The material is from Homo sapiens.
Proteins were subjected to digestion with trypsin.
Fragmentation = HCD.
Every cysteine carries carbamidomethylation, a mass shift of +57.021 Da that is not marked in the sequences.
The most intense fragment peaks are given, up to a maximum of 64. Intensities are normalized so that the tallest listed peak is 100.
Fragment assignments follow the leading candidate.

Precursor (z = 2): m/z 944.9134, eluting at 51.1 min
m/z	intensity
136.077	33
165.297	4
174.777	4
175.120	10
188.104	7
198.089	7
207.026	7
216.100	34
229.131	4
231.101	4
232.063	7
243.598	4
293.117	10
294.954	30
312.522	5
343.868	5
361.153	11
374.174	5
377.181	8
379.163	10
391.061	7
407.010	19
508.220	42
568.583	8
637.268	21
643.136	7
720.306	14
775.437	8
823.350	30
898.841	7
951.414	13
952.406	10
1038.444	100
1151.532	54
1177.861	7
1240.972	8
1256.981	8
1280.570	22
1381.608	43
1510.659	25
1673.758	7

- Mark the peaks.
  y8 at 1038.444, y9 at 1151.532, b11 at 1381.608, y4 at 508.220, b2 at 216.100, imm Y at 136.077, y6 at 823.350, y12 at 1510.659, y10 at 1280.570, y5 at 637.268, y7 at 951.414, b3-18 at 361.153, b3 at 379.163, internal YE at 293.117, y1 at 175.120, y3 at 377.181, b2-18 at 198.089, a2 at 188.104, internal ET at 231.101

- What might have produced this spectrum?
  NTYETELSQWEMSDR (prob. 99%)

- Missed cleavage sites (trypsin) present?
  It has none.

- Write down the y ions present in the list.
  y1, y3, y4, y5, y6, y7, y8, y9, y10 and y12.